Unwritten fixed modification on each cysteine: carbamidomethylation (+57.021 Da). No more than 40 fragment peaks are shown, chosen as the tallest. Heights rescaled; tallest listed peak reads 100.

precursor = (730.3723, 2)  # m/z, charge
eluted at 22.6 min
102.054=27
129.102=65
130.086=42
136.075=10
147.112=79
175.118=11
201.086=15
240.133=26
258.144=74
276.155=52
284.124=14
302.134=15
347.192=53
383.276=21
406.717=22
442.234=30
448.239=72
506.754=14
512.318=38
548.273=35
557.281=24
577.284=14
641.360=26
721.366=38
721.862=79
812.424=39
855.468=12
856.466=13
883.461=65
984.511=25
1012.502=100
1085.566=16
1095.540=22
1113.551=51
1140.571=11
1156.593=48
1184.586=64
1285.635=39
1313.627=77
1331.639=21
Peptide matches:
1. RILEEGNAETAEK (0.99)
Modifications: none
Chemical formula: C60H102N18O24
Error: -1.0 ppm
Explained intensity: 94%
Bond coverage: 9 of 12
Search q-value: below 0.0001
Precursor neutral mass: 1458.730 Da
Peak annotations: 147.112 -> y1+; 276.155 -> y2+; 347.192 -> y3+; 448.239 -> y4+; 577.284 -> y5+; 383.276 -> b3+; 512.318 -> b4+; 641.360 -> b5+; 812.424 -> b7+; 406.717 -> b7++; 883.461 -> b8+; 442.234 -> b8++; 1012.502 -> b9+; 506.754 -> b9++; 1113.551 -> b10+; 557.281 -> b10++; 1184.586 -> b11+; 1313.627 -> b12+; 129.102 -> y1-H2O+; 130.086 -> y1-NH3+; 258.144 -> y2-H2O+; 1285.635 -> y12-H2O+; 1095.540 -> b10-H2O+; 548.273 -> b10-H2O++; 855.468 -> a8+; 984.511 -> a9+; 1156.593 -> a11+; 721.366 -> parent-H2O++; 721.862 -> parent-NH3++; 201.086 -> int. AE; 284.124 -> int. AET-H2O; 302.134 -> int. AET; 102.054 -> E immonium; 856.466 -> a8+ M+1

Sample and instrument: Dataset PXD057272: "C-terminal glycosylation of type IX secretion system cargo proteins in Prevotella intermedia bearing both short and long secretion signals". The sample under study is from Prevotella intermedia ATCC 25611 = DSM 20706. Sample details: strain: ATCC 25611; medium: brain-heart infusion and tryptic soy broth with hemin, vitamin K and cysteine; time: 24 h growth. Proteins were digested with trypsin. For these measurements the instrument was Orbitrap Fusion Lumos.